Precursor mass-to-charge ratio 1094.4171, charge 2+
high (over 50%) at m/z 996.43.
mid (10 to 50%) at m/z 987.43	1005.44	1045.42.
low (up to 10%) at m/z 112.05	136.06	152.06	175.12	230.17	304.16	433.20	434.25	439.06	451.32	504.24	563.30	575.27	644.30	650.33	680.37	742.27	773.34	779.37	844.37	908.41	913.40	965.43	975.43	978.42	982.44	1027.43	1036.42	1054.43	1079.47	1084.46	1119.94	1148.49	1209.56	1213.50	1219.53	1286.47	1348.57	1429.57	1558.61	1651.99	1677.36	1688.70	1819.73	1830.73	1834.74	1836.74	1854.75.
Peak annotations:
mz,ion
175.12,y1
304.16,y2
433.20,y3
504.24,y4
575.27,y5
742.27,y6
434.25,b1
563.30,b2
650.33,b3
779.37,b4
908.41,b5
965.43,b6
1079.47,b7
644.30,y6-H3PO4
773.34,y7-H3PO4
844.37,y8-H3PO4
1148.49,b8-H3PO4
1219.53,b9-H3PO4
1348.57,b10-H3PO4
1045.42,precursor-H3PO4²⁺
Peptide: (+304.21)-EESEEGNS(+79.97)AES(+79.97)AAEER - almost certain
Calculated monoisotopic mass: 2186.8215 Da
Mass error: -0.8 ppm
Share of listed intensity explained: 34%
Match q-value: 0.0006
Observed mass: 2186.820 Da
Order taken from the database: S8-E10

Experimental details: TMT-labelled peptides enriched for phosphopeptides (pS/pT/pY), fractionated, analysed by LC-MS with a 180 min gradient. Digest: trypsin. Fragmentation method: HCD.